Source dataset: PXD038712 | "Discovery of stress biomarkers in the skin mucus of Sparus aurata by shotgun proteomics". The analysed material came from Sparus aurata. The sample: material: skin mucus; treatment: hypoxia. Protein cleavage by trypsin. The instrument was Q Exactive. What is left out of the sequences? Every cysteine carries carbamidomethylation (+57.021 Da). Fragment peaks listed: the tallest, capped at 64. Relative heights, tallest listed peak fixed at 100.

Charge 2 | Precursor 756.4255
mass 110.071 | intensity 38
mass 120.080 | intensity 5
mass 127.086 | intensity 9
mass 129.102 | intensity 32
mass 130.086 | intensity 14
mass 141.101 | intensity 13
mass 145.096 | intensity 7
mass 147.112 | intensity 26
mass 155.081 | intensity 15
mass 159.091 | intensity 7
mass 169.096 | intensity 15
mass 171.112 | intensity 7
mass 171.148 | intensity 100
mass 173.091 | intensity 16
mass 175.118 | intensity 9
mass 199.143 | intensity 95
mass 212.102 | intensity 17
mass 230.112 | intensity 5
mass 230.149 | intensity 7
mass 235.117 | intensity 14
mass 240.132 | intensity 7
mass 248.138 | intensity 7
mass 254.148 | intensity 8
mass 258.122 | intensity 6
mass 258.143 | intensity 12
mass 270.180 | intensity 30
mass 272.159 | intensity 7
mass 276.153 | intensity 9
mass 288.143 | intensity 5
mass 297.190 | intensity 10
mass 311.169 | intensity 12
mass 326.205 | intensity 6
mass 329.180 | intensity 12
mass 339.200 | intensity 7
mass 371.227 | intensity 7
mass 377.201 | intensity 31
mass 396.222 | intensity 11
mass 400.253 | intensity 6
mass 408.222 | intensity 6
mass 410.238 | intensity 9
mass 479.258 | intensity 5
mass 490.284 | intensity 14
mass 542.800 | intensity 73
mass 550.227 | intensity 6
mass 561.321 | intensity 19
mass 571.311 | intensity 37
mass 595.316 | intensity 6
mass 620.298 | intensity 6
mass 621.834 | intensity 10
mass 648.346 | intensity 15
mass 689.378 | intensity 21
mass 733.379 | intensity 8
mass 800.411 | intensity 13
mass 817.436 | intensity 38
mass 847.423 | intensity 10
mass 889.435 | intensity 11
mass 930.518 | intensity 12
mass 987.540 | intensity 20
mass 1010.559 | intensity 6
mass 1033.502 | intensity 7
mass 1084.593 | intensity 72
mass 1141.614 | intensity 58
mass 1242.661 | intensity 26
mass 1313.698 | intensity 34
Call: VVATGPGLQQALTEK
Match confidence: very high
Next best: none
Modified residues: none | Chemical formula: C66H114N18O22 | Monoisotopic mass: 1510.8355 Da | Error: +0.6 ppm | Explained intensity: 80% | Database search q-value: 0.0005 | Source protein: Filamin B (FLNB, A0A671XTP3) | Protein's organism: Sparus aurata
Labelled peaks: 147.112 -> y1, 276.153 -> y2, 377.201 -> y3, 490.284 -> y4, 561.321 -> y5, 689.378 -> y6, 817.436 -> y7, 930.518 -> y8, 987.540 -> y9, 1084.593 -> y10, 542.800 -> y10 2+, 1141.614 -> y11, 571.311 -> y11 2+, 1242.661 -> y12, 621.834 -> y12 2+, 1313.698 -> y13, 199.143 -> b2, 270.180 -> b3, 371.227 -> b4, 129.102 -> y1-H2O, 130.086 -> y1-NH3, 258.143 -> y2-H2O, 800.411 -> y7-NH3, 648.346 -> y13-H2O 2+, 410.238 -> b5-H2O, 171.148 -> a2, 127.086 -> int. GP-CO, 145.096 -> int. AT-CO, 155.081 -> int. GP, 171.112 -> int. VA, 173.091 -> int. AT, 212.102 -> int. GPG, 230.112 -> int. ATG, 254.148 -> int. VAT-H2O, 272.159 -> int. VAT, 329.180 -> int. VATG, 396.222 -> int. PGLQ, 595.316 -> int. PGLQQA